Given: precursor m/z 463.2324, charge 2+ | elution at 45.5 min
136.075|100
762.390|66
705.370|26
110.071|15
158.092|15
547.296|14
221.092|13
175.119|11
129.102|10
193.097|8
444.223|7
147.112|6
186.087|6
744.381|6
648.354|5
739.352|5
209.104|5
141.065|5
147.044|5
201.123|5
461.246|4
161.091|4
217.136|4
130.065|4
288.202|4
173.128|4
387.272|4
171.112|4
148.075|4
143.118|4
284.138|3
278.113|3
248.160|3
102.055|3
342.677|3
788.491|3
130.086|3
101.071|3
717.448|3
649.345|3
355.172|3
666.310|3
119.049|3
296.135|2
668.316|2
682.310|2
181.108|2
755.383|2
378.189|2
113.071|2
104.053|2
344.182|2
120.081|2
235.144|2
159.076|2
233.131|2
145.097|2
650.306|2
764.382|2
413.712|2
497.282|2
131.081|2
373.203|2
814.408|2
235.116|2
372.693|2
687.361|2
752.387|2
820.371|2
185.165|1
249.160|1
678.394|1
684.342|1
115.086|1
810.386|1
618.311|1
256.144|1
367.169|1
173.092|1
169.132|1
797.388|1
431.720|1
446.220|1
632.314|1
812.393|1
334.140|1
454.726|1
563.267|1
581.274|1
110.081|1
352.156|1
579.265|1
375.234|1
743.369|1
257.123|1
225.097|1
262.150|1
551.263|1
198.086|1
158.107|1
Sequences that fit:
1. YGGTC[Carbamidomethyl]VIR 99%
Mods: carbamidomethylation on C5
Molecular formula: C39H64N12O12S
Calculated monoisotopic mass: 924.4487 Da
Mass error: +1.6 ppm
Bond coverage: 7 of 7
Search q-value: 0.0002
Fragment assignments:
| m/z | ion |
|---|---|
| 136.08 | imm Y |
| 762.39 | y7 |
| 705.37 | y6 |
| 158.09 | y1-NH3 |
| 547.30 | y4 |
| 221.09 | b2 |
| 175.12 | y1 |
| 193.10 | a2 |
| 744.38 | y7-H2O |
| 648.35 | y5 |
| 141.07 | internal GT-H2O |
| 288.20 | y2 |
| 387.27 | y3 |
| 278.11 | b3 |
| 344.18 | y6-H2O++ |
| 159.08 | internal GT |
| 131.08 | internal GT-CO |
| 372.69 | y7-H2O++ |
| 687.36 | y6-H2O |
Another precursor seems to contribute: NAASHPWAA (2+), giving y2 161.09, b2 186.09, b3 257.12, y4 444.22, y6 668.32, y7 739.35, y8 810.39

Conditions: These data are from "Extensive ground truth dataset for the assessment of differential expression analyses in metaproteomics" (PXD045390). Protease for the digest: trypsin. Note that the data were acquired on Orbitrap Exploris 480 with HCD fragmentation.